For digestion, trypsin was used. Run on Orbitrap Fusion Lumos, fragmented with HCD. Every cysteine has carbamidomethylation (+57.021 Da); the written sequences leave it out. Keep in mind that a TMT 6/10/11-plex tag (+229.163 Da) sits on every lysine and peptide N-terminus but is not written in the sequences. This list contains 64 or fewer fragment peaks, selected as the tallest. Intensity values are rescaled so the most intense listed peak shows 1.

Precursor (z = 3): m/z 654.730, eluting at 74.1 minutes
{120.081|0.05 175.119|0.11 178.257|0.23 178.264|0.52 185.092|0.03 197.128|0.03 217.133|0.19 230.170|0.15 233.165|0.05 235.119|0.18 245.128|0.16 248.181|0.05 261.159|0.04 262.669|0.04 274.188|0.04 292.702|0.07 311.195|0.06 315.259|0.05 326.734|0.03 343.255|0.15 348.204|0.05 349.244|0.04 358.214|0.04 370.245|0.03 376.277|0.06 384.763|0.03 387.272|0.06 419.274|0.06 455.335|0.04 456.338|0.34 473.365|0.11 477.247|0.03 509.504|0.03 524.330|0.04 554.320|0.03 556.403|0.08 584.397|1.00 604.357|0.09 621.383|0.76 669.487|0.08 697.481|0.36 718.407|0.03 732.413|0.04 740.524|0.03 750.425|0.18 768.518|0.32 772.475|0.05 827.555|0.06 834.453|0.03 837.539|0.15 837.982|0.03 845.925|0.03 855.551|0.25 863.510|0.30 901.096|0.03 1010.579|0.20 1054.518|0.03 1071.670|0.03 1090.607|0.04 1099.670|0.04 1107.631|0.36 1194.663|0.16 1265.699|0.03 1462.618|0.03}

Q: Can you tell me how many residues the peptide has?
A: Peptide length = 15 residues.

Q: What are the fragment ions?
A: y1 +R = 175.119, y2 +V = 274.188, y3 +L = 387.272, y4 +H = 524.330, y4^2 = 262.669, y5 +P = 621.383, y5^2 = 311.195, y6 +E = 750.425, y7 +L = 863.510, y8 +F = 1010.579, y9 +P = 1107.631, y9^2 = 554.320, y10 +S = 1194.663, y11 +A = 1265.699, b1 +L = 343.255, b2 +L = 456.338, b3 +Q = 584.397, b4 +I = 697.481, b5 +A = 768.518, b6 +S = 855.551, b8 +PF = 1099.670, y3-NH3 = 370.245, y5-NH3 = 604.357, y6-H2O = 732.413, y9-NH3 = 1090.607, b6-H2O = 837.539, a1 = 315.259, a3 = 556.403, a4 = 669.487, a5 = 740.524, a6 = 827.555, a8 = 1071.670, int SP = 185.092, int PF-CO = 217.133, int FL-CO = 233.165, int PH = 235.119, int PF = 245.128, int FL = 261.159, int PHL = 348.204, int PFL = 358.214, int LEPH = 477.247, F immonium = 120.081, tag ion = 230.170

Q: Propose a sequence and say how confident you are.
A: LLQIASPFLEPHLVR
How sure: very strong, 99%

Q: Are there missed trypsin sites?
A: No.

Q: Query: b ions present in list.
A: b1, b2, b3, b4, b5, b6 and b8.